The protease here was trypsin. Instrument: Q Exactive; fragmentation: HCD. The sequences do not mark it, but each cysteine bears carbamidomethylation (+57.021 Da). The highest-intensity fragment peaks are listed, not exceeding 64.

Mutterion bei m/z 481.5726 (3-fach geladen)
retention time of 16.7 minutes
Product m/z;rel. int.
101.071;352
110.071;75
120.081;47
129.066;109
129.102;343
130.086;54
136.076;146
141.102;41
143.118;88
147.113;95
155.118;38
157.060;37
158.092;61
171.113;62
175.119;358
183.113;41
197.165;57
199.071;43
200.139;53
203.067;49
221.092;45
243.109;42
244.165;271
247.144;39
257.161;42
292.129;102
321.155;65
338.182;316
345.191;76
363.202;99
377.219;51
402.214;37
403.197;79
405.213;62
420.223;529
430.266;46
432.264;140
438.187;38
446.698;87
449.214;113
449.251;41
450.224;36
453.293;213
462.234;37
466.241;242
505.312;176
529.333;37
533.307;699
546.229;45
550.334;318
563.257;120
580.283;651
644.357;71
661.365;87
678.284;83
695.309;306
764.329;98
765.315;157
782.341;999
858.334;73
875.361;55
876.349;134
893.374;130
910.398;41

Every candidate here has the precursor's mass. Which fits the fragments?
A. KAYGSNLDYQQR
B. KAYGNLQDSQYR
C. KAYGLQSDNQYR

C.

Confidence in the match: confident, 99%
Peaks accounted for: {"782.341": "y6", "533.307": "b5", "580.283": "y4", "420.223": "b4", "175.119": "y1", "101.071": "Q immonium", "338.182": "y2", "695.309": "y5", "466.241": "y3", "505.312": "a5", "765.315": "y6-17", "136.076": "Y immonium", "893.374": "y7-17", "563.257": "y4-17", "449.214": "y3-17", "292.129": "internal QY", "363.202": "b3", "764.329": "y6-18", "143.118": "internal GL-28", "661.365": "b6", "446.698": "y7-18^2+", "678.284": "y5-17", "403.197": "b4-17", "345.191": "b3-18", "321.155": "y2-17", "171.113": "internal GL", "405.213": "internal AYGL", "158.092": "y1-17", "200.139": "b2", "203.067": "internal SD", "221.092": "internal YG", "243.109": "internal NQ", "910.398": "y7", "183.113": "b2-17", "462.234": "internal YGLQ", "402.214": "b4-18"}